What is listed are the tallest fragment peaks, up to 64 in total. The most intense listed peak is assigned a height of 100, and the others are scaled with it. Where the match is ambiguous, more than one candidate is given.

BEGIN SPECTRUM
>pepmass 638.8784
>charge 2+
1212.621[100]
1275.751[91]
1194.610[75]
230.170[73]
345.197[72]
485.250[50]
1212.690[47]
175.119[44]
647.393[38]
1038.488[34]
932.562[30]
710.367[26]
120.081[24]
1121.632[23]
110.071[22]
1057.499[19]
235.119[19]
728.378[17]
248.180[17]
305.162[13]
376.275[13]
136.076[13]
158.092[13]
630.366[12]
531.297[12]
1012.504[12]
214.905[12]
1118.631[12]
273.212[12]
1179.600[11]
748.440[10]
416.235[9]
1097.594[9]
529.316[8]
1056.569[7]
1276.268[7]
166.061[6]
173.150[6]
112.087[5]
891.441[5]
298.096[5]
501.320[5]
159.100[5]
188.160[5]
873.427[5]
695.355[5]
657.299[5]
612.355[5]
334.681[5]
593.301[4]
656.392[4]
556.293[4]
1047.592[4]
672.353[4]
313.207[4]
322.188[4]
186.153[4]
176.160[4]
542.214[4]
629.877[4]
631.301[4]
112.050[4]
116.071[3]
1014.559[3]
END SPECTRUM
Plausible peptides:
#1 [+229.1629]-N[+0.9840]ALTPSSK[+229.1629], probability 99%
Modifications: a TMT 6/10/11-plex tag on the N-terminus, deamidation on N1 and a TMT 6/10/11-plex tag on K8
Molecular formula: C50[13C]8H99N11[15N]2O18
Monoisotopic mass: 1275.7440 Da
Intensity explained: 25%
Measured neutral mass: 1275.742 Da
Ion assignments: 376.275 y1 +K[+229.1629], 647.393 y4 +PSS, 748.440 y5 +T, 932.562 y7 +AL, 345.197 b1 +[+229.1629]-N[+0.9840], 416.235 b2 +A, 529.316 b3 +L, 630.366 b4 +T, 612.355 b4-H2O, 501.320 a3, 629.877 precursor-H2O^2, 230.170 whole tag

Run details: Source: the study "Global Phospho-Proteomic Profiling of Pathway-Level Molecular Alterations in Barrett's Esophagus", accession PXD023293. Organism: Homo sapiens. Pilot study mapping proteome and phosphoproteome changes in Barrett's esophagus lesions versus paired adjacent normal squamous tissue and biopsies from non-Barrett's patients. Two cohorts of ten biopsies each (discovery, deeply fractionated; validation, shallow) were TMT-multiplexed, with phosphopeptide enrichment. The sample: material: esophageal biopsy; multiplexed: Barrett's esophagus, paired adjacent normal and non-Barrett's control biopsies. Digestion protease: trypsin. Measurements were performed with Q Exactive HF-X as the instrument. Fragment peaks have been charge-reduced to 1+ wherever their charge could be determined.